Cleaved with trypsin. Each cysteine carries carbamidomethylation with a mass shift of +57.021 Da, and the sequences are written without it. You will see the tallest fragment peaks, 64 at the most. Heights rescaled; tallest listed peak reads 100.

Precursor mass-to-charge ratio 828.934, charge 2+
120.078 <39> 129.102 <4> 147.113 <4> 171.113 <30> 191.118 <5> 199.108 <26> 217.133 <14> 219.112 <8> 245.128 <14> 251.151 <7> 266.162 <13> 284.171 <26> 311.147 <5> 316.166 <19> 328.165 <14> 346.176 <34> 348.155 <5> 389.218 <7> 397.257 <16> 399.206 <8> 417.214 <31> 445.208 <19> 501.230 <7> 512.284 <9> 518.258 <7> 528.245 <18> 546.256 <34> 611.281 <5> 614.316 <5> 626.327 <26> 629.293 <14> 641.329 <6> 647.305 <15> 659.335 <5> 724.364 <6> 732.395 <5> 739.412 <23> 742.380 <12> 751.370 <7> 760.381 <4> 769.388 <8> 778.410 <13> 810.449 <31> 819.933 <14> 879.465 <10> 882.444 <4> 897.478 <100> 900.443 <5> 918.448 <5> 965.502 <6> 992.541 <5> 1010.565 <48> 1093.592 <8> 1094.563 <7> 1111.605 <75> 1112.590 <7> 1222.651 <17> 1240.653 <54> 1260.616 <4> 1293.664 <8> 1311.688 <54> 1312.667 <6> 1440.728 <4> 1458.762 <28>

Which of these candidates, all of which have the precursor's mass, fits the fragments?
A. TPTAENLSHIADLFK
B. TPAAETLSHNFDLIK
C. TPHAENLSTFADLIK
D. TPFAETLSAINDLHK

D: TPFAETLSAINDLHK. Matches (b and y ions) = 4 for A, 4 for B, 4 for C and 21 for D.

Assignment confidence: firm
Matched peaks:
147.113 y1+
284.171 y2+
397.257 y3+
512.284 y4+
626.327 y5+
739.412 y6+
810.449 y7+
897.478 y8+
1010.565 y9+
1111.605 y10+
1240.653 y11+
1311.688 y12+
1458.762 y13+
778.410 y14++
199.108 b2+
346.176 b3+
417.214 b4+
546.256 b5+
647.305 b6+
760.381 b7+
1260.616 b12+
129.102 y1-H2O+
266.162 y2-H2O+
879.465 y8-H2O+
1093.592 y10-H2O+
1222.651 y11-H2O+
328.165 b3-H2O+
399.206 b4-H2O+
528.245 b5-H2O+
629.293 b6-H2O+
742.380 b7-H2O+
900.443 b9-H2O+
171.113 a2+
389.218 a4+
518.258 a5+
732.395 a7+
819.933 prec-H2O++
191.118 FA-CO internal
217.133 PF-CO internal
219.112 FA internal
245.128 PF internal
251.151 LH internal
316.166 PFA internal
348.155 FAE internal
445.208 PFAE internal